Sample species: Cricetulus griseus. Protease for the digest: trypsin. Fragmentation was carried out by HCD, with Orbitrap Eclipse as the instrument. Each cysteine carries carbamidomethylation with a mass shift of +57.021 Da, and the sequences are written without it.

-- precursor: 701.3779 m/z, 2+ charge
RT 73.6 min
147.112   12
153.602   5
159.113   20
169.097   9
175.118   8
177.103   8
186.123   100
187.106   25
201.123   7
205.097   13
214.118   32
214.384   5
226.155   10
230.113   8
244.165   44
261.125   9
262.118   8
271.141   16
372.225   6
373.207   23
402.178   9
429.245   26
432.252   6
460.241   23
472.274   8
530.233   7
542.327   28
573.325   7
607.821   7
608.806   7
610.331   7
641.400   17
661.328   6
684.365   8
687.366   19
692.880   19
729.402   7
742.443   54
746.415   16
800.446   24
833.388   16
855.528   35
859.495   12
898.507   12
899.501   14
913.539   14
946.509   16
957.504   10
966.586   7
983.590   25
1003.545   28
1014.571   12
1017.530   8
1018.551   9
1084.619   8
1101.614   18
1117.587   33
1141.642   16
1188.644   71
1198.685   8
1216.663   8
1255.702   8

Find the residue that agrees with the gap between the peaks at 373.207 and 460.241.
The peaks are 87.034 apart, matching serine (S) with residue mass 87.032.

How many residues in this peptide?
It has 13 residues.

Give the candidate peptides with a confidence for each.
NVSSTLINISPEK (fairly confident, 95%)

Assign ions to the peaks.
m/z 147.11: y1
m/z 186.12: a2
m/z 214.12: b2
m/z 373.21: y3
m/z 460.24: y4
m/z 573.33: y5
m/z 687.37: y6
m/z 800.45: y7
m/z 913.54: y8
m/z 1101.61: y10
m/z 1188.64: y11

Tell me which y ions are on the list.
y1, y3, y4, y5, y6, y7, y8, y10 and y11.

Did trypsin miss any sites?
No missed sites.

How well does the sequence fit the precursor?
Theory gives m/z 701.3828; the error is then -7.0 ppm.

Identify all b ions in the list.
b2.